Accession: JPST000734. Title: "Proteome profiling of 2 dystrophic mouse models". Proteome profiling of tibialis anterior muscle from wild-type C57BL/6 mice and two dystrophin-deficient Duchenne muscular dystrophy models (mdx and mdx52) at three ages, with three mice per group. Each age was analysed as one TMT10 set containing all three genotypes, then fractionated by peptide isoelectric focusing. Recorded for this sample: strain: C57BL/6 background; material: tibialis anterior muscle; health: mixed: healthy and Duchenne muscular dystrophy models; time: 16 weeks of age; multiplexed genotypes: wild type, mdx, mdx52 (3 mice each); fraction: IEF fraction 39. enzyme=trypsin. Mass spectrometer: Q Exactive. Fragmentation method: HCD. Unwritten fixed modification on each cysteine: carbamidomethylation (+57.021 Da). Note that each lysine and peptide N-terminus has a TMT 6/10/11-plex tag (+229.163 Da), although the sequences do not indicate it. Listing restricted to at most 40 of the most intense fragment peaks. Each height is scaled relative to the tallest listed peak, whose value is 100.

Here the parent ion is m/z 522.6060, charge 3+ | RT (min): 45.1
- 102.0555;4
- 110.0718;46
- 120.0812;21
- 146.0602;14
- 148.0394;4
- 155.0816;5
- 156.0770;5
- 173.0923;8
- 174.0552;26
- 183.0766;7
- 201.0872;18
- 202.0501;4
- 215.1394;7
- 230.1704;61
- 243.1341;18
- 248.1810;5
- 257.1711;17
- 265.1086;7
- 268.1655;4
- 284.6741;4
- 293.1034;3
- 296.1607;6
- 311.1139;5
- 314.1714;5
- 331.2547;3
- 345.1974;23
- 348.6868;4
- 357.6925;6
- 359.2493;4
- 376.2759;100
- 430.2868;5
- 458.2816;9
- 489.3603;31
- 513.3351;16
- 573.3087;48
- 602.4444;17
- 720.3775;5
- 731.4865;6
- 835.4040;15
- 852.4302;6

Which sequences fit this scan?
1. DLDFDW(diox)HK [0.90]

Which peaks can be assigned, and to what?
376.28 = y1, 230.17 = whole tag, 573.31 = b3, 110.07 = imm(H), 345.20 = b1, 120.08 = imm(F), 257.17 = y2^2, 513.34 = y2, 835.40 = b5, 458.28 = b2, 357.69 = y3-17^2, 430.29 = a2, 720.38 = b4, 359.25 = y1-17

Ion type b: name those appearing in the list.
b1, b2, b3, b4 and b5.